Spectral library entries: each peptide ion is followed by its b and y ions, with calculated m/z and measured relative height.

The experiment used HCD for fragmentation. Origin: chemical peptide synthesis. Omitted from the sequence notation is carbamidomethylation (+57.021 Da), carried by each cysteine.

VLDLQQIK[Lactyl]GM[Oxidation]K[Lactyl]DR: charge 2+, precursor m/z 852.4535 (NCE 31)
175.1190,255 y_1
213.1598,283 b_2
290.1459,107 y_2
328.1867,999 b_3
441.2708,211 b_4
447.7211,42 y_6^2
490.2620,112 y_3
534.3084,4 b_9^2
569.3293,125 b_5
632.3217,34 y_9^2
637.2974,81 y_4
688.8638,11 y_10^2
694.3188,637 y_5
697.3879,196 b_6
746.3772,87 y_11^2
810.4720,23 b_7
894.4349,716 y_6
1007.5190,420 y_7
1010.5881,27 b_8
1067.6095,29 b_9
1135.5776,298 y_8
1214.6449,11 b_10
1263.6361,152 y_9
1376.7202,13 y_10
1491.7472,109 y_11

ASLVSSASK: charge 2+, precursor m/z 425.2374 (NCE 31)
147.1128,209 y_1
159.0764,366 b_2
234.1448,161 y_2
272.1605,208 b_3
305.1819,175 y_3
346.2029,7 y_7^2
371.2289,15 b_4
392.2140,129 y_4
458.2609,13 b_5
479.2460,897 y_5
578.3144,999 y_6
616.3301,26 b_7
691.3985,561 y_7
778.4305,182 y_8

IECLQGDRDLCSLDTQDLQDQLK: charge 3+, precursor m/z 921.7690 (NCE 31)
147.1128,999 y_1
243.1339,502 b_2
260.1969,215 y_2
388.2554,143 y_3
403.1646,566 b_3
430.2296,24 y_7^2
503.2824,321 y_4
516.2487,198 b_4
544.2455,154 b_9^2
600.7875,153 b_10^2
631.3409,198 y_5
701.3287,51 b_6
702.3542,35 y_12^2
724.3188,76 b_12^2
744.4250,347 y_6
816.3557,7 b_7
838.3743,93 b_14^2
859.4520,494 y_7
952.9275,107 b_16^2
987.5106,104 y_8
1010.4410,26 b_17^2
1060.4999,243 y_18^2
1088.5582,234 y_9
1124.5292,106 y_19^2
1181.0712,119 y_20^2
1188.5258,35 b_20^2
1200.5677,58 b_10
1203.5852,679 y_10
1261.0865,143 y_21^2
1316.6692,138 y_11
1325.6078,123 y_22^2
1360.5984,26 b_11
1447.6304,22 b_12
1560.7145,29 b_13
1675.7415,27 b_14
1776.7891,30 b_15
1791.8429,23 y_15